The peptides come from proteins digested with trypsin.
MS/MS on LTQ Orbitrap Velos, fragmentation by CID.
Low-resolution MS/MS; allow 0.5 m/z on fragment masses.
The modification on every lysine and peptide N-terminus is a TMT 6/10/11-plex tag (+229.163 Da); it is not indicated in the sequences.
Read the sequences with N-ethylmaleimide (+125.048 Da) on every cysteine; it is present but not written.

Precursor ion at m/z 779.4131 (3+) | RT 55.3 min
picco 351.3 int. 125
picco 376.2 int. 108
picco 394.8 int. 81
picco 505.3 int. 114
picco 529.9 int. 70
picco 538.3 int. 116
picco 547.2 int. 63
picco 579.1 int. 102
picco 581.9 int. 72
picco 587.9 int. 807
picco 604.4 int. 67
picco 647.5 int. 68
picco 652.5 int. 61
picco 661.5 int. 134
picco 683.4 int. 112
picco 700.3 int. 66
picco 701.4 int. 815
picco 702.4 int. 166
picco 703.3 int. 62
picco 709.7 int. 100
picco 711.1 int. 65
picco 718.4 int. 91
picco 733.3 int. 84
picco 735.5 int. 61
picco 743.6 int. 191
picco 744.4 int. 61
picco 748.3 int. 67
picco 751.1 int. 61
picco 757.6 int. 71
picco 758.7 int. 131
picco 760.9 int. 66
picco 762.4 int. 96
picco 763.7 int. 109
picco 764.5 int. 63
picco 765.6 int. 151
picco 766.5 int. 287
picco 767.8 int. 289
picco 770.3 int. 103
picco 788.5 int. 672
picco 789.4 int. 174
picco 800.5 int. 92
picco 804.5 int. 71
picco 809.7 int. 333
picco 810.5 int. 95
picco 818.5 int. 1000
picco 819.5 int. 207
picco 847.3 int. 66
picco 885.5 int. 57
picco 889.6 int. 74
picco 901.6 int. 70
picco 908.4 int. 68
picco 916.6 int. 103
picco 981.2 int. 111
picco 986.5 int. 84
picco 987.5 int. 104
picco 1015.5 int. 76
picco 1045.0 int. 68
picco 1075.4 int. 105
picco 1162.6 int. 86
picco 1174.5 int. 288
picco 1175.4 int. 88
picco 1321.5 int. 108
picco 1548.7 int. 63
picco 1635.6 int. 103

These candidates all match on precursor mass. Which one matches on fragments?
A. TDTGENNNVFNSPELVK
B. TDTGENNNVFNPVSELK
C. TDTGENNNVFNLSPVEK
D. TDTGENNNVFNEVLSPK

TDTGENNNVFNLSPVEK, labeled C. Number of matched b and y ions: 12 for A, 13 for B, 19 for C and 12 for D.

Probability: 99%
Ion assignments: y4++ 351.3, y1 376.2, y5++ 394.8, y2 505.3, b8++ 538.3, b3 547.2, y8++ 581.9, b9++ 587.9, b10++ 661.5, y4-H2O 683.4, y4 701.4, y4 M+1 702.4, b11-H2O++ or b11-NH3++ 709.7, b11++ 718.4, b5 733.3, y5 788.5, y5 M+1 789.4, b13-H2O++ 809.7, b13++ 818.5, b6 847.3, y6 901.6, b15++ 916.6, b16++ 981.2, y7 1015.5, b8 1075.4, y8 1162.6, b9 1174.5, b9 M+1 1175.4, b10 1321.5, b12 1548.7, b13 1635.6